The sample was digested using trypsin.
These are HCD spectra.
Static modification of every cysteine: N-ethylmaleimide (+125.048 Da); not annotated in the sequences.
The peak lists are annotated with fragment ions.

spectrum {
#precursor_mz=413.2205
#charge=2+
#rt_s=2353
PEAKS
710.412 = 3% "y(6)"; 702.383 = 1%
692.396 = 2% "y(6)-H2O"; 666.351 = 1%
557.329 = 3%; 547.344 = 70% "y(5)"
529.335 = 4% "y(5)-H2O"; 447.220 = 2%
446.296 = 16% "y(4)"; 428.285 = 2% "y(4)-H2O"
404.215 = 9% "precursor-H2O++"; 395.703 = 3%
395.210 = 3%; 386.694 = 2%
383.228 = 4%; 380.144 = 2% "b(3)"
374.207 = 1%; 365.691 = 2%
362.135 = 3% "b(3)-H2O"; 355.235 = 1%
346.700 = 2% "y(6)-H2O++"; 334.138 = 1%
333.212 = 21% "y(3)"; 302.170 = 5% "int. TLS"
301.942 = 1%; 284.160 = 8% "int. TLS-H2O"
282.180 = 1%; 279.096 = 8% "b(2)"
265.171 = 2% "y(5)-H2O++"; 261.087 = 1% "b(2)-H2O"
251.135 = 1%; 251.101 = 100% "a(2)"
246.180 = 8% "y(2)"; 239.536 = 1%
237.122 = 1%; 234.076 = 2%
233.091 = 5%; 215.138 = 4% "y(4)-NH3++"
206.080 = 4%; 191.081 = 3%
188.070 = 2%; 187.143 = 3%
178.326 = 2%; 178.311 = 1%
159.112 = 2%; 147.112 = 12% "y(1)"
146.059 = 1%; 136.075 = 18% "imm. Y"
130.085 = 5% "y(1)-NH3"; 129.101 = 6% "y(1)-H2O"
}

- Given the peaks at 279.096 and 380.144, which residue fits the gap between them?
  Delta = 101.048; match: threonine (T) (residue mass 101.048).

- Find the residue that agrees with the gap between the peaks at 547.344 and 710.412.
  The observed gap, 163.068, agrees with the residue mass of tyrosine (Y), 163.063.

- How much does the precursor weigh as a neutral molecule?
  That works out to 824.426 Da: (m/z − 1.00728) × 2.

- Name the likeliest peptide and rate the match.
  * DYTLSVK (confidence 99%)

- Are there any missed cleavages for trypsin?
  No.

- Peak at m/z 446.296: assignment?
  m/z 446.296 is due to y(4), that is, the last 4 residues (LSVK), charge 1+.

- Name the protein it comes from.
  Mitochondrial import receptor subunit TOM40 (Rt10032_c09g3966, A0A511KHU0, Rhodotorula toruloides), residues 176 to 182; number of other genes with the same peptide: 2.

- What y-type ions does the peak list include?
  y1, y2, y3, y4, y5 and y6.